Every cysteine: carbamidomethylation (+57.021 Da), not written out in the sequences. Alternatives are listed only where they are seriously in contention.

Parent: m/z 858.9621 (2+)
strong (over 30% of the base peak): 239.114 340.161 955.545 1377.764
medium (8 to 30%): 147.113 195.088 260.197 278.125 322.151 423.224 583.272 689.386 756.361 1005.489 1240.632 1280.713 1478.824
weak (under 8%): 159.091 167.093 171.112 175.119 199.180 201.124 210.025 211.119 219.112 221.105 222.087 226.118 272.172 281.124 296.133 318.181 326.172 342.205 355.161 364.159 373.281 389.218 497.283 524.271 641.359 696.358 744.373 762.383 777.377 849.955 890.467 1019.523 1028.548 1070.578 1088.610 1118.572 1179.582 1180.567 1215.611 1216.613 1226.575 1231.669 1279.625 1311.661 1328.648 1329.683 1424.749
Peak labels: 147.113 [y1], 211.119 [a2], 221.105 [b2-H2O], 226.118 [int(PQ)], 239.114 [b2], 260.197 [y2], 322.151 [b3-H2O], 326.172 [int(PLD)], 340.161 [b3], 342.205 [int(LDI)], 355.161 [int(PQE)], 373.281 [y3], 423.224 [int(PPLD)], 583.272 [int(PQELD)], 689.386 [y12(2+)], 696.358 [int(PQELDI)], 744.373 [b7-H2O], 762.383 [b7], 849.955 [p-H2O(2+)], 955.545 [y8], 1070.578 [y9], 1280.713 [y11], 1377.764 [y12], 1478.824 [y13]
Proposed sequence: THTPPLDPQELDILK, 0.99
Formula: C77H125N19O25; Calculated mass: 1715.9094 Da; Explained intensity: 65%; Protein's organism: Homo sapiens; Observed mass: 1715.910 Da; Order not fixed by the main ion series: T1-H2, P5-L6, P8-D12

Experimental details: Material from Homo sapiens was analysed. Recorded for this sample: material: cells; genotype: wild type EGFR; extract: EGFR immunoprecipitate; method: AP-MS, Q Exactive. Fragmentation | HCD.